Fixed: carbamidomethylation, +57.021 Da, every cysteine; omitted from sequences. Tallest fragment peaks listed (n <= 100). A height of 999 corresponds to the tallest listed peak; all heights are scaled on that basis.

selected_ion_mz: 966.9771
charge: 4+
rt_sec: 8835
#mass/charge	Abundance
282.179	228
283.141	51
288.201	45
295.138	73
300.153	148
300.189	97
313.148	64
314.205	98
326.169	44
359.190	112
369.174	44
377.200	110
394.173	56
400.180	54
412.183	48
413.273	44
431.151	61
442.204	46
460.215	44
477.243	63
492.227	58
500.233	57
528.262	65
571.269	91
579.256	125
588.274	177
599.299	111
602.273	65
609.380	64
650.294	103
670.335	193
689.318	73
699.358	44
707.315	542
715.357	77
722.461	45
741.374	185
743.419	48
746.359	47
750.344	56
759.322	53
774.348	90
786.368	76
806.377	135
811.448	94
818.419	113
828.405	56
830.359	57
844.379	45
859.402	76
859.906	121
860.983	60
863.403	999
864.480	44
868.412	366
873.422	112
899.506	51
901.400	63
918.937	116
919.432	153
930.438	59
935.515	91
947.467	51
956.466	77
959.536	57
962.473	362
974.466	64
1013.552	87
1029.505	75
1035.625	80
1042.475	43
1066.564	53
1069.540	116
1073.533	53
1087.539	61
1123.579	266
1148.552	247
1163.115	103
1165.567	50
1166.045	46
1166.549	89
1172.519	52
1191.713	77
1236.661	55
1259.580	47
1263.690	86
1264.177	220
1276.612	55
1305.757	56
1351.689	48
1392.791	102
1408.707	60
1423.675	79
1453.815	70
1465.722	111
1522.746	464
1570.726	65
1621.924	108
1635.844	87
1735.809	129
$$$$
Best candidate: AVELDAAASQLNSNDAFVLVTPGGTFQWVGVGASDTEK [0.99]
Mods: none; Molecular formula: C170H262N44O59; Precursor mass error: -1.6 ppm; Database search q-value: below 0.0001; Source protein: Gelsolin (GSN, A0A671YZN2); Protein positions: 567-604; Taxon: Sparus aurata
Interpreted peaks:
* 863.403 = y(9)
* 707.315 = y(7)
* 868.412 = y(17) 2+
* 962.473 = y(10)
* 1148.552 = y(11)
* 670.335 = b(7)
* 741.374 = b(8)
* 588.274 = internal PGGTFQ
* 919.432 = y(18) 2+ 13C
* 300.153 = b(3)
* 806.377 = y(8)
* 1735.809 = y(17)
* 579.256 = y(5)
* 859.906 = y(17)-NH3 2+
* 1069.540 = b(11)
* 918.937 = y(18) 2+
* 359.190 = y(3)-H2O
* 599.299 = b(6)
* 377.200 = y(3)
* 650.294 = y(6)
* 314.205 = internal LVT
* 1166.549 = b(12)-NH3
* 1423.675 = y(13)
* 956.466 = b(10)
* 859.402 = y(17)-H2O 2+
* 528.262 = b(5)
* 1570.726 = b(16)
* 313.148 = internal TPGG
* 431.151 = internal NSND
* 492.227 = y(4)
* 828.405 = b(9)
* 1276.612 = y(12)
* 1165.567 = b(12)-H2O
* 1259.580 = y(12)-NH3
* 413.273 = internal VLVT
* 460.215 = internal PGGTF

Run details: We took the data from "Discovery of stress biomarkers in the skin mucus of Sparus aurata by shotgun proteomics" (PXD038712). Sample organism: Sparus aurata. Experimental condition: material: skin mucus; treatment: repeated net-handling. The proteins had been digested by trypsin. The instrument used was Q Exactive.